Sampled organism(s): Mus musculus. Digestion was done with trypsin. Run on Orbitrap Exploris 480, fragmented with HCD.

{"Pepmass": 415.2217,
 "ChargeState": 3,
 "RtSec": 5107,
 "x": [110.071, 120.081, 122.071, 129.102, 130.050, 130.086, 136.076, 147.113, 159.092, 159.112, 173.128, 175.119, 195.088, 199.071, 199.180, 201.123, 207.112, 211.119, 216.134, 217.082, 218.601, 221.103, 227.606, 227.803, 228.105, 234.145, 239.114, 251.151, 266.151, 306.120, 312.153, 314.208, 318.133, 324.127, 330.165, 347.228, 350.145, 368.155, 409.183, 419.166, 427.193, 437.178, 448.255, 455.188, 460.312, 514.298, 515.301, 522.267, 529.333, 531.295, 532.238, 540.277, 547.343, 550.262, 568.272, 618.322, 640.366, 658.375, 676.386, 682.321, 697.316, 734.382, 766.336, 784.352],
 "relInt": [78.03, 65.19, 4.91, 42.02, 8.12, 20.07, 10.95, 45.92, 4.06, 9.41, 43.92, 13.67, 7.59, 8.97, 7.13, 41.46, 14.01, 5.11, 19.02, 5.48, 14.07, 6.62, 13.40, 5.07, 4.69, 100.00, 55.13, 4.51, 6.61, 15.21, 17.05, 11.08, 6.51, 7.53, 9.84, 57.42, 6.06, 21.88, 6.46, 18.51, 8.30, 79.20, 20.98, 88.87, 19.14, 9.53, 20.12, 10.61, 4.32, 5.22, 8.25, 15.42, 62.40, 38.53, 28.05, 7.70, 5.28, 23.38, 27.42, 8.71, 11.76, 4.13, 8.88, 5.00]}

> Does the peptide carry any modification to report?
No, there is none to report.

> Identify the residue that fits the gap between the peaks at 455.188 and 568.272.
A residue mass of 113.084, that of leucine or isoleucine (L/I), matches the observed gap of 113.084.

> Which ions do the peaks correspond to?
110.071 immonium H
129.102 y1-18
130.086 y1-17
147.113 y1
173.128 int. SL-28
199.071 int. ES-18
201.123 int. SL
211.119 a2
216.134 y2-18
217.082 int. ES
221.103 b2-18
234.145 y2
239.114 b2
312.153 int. ESL-18
314.208 int. SLL
330.165 int. ESL
347.228 y3
350.145 b3-18
368.155 b3
427.193 a4
437.178 b4-18
455.188 b4
460.312 y4
529.333 y5-18
540.277 b10-18^2
547.343 y5
550.262 b5-18
568.272 b5
658.375 y6-18
676.386 y6
697.316 b6
766.336 b7-18
784.352 b7

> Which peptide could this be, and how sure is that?
HTESLESLLSK - 99%